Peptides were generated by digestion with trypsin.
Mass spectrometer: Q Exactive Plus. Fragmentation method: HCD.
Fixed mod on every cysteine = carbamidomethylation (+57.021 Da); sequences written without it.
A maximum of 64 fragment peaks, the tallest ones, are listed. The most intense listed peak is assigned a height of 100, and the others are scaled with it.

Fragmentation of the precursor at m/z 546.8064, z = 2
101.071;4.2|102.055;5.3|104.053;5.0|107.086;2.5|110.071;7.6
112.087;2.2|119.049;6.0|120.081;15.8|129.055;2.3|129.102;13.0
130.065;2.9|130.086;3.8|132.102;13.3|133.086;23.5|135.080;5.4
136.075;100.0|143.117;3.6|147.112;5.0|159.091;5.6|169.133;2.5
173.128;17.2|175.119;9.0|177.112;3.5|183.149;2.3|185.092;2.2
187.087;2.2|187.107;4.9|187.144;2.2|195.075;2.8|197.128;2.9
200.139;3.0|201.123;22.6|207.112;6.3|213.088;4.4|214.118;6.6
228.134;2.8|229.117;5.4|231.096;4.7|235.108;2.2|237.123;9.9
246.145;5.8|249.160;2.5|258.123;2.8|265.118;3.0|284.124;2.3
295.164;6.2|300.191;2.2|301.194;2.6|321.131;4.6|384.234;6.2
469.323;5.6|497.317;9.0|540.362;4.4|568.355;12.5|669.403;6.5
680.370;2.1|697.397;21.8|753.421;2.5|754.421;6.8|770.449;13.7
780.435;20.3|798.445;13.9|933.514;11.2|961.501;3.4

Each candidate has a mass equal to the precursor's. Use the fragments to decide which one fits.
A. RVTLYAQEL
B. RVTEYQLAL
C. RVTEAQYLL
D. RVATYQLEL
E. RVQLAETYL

RVQLAETYL, choice E.

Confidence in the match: 99%
Ions assigned: immonium Y (136.08), b6 (697.40), b7-H2O (780.44), b7 (798.45), a7 (770.45), y1 (132.10), b5 (568.36), a8 (933.51), internal-TY-CO (237.12), b4 (497.32), a6 (669.40), b3 (384.23), y2 (295.16), a4 (469.32), immonium E (102.06), internal-ET (231.10), a5 (540.36), internal-ET-H2O (213.09), immonium Q (101.07), b8 (961.50), internal-TY (265.12), internal-VQ-CO (200.14), internal-VQ (228.13), b4 2+ (249.16), immonium R-NH3 (112.09), b6-NH3 (680.37)